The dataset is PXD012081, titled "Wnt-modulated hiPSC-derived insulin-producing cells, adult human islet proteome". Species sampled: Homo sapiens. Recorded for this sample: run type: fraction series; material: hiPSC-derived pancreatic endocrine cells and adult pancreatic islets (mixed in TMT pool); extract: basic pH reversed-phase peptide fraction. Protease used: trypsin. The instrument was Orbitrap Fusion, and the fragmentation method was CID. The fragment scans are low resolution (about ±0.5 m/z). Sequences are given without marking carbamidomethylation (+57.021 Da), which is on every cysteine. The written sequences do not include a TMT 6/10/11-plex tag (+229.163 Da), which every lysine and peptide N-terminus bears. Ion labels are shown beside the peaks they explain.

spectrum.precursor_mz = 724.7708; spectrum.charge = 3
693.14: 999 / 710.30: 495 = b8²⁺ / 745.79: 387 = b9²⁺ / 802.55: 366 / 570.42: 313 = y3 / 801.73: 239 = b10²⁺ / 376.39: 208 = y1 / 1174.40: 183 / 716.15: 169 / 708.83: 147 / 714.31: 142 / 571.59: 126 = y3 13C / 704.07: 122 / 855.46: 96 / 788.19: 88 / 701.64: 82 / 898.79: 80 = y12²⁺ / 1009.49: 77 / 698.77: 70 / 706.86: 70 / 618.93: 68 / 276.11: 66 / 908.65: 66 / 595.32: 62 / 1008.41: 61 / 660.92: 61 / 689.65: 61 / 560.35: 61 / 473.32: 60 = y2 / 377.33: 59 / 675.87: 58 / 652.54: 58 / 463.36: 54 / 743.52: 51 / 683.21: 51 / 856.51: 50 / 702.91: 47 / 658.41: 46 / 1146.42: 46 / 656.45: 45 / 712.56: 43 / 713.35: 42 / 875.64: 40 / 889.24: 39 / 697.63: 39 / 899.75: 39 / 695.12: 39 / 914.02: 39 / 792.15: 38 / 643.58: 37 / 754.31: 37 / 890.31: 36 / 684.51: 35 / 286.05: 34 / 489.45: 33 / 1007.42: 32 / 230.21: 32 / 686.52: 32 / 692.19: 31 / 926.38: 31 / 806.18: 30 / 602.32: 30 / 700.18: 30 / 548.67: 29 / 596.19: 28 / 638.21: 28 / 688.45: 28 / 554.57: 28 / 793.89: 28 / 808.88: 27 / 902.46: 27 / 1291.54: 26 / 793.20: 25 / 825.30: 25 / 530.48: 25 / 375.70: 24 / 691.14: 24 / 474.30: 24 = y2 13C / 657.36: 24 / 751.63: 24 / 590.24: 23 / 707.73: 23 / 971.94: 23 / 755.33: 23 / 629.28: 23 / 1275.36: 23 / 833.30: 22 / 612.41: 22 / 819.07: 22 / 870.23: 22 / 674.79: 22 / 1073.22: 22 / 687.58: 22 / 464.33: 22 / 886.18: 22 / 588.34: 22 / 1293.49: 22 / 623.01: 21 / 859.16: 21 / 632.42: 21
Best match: FVLKNENDAIPPK (0.99)
PTMs: only the fixed ones
Molecular formula: C92[13C]12H169N20[15N]3O26
Precursor mass error: -0.8 ppm
Backbone bonds with an ion: 6 of 12
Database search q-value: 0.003
Precursor neutral mass: 2171.291 Da
Residues whose order the peaks leave open: V2-D8